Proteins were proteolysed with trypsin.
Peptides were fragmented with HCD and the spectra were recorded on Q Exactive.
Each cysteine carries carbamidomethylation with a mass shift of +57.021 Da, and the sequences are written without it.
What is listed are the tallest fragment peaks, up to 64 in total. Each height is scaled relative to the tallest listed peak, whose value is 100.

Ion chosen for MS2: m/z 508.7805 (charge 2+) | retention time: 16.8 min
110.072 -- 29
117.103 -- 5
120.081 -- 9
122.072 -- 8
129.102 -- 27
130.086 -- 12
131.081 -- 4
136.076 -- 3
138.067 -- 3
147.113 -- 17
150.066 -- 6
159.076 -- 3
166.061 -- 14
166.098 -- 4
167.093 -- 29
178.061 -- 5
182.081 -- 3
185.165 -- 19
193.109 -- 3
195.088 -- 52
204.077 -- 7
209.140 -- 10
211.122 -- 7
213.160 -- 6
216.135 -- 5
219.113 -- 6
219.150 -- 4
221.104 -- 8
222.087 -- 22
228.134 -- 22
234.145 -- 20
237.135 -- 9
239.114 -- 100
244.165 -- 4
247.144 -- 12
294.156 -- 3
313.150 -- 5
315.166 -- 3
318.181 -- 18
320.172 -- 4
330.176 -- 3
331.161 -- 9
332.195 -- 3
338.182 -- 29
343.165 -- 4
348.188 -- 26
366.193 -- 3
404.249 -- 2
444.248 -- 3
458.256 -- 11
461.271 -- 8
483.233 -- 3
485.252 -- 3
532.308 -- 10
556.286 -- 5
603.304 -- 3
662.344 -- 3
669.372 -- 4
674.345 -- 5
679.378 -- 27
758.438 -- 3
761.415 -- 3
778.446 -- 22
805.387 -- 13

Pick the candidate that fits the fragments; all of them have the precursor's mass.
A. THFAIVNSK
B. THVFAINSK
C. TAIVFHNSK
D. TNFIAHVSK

B, that is, THVFAINSK. The b and y ions that match come to 7 for A, 13 for B, 8 for C and 3 for D.

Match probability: 99%
Peak identities: Imm-H = 110.072; Imm-F = 120.081; y1-H2O = 129.102; y1-NH3 = 130.086; y1 = 147.113; int. HV-CO = 209.140; a2 = 211.122; y2-H2O = 216.135; int. FA = 219.113; int. VF-CO = 219.150; b2-H2O = 221.104; int. IN = 228.134; y2 = 234.145; int. HV = 237.135; b2 = 239.114; int. VF = 247.144; int. INS = 315.166; int. VFA = 318.181; b3-H2O = 320.172; y3-H2O = 330.176; y3-NH3 = 331.161; int. FAI = 332.195; b3 = 338.182; y3 = 348.188; y4-NH3 = 444.248; y8++ = 458.256; y4 = 461.271; b4 = 485.252; y5 = 532.308; b5 = 556.286; y6-NH3 = 662.344; b6 = 669.372; y6 = 679.378; y7-NH3 = 761.415; y7 = 778.446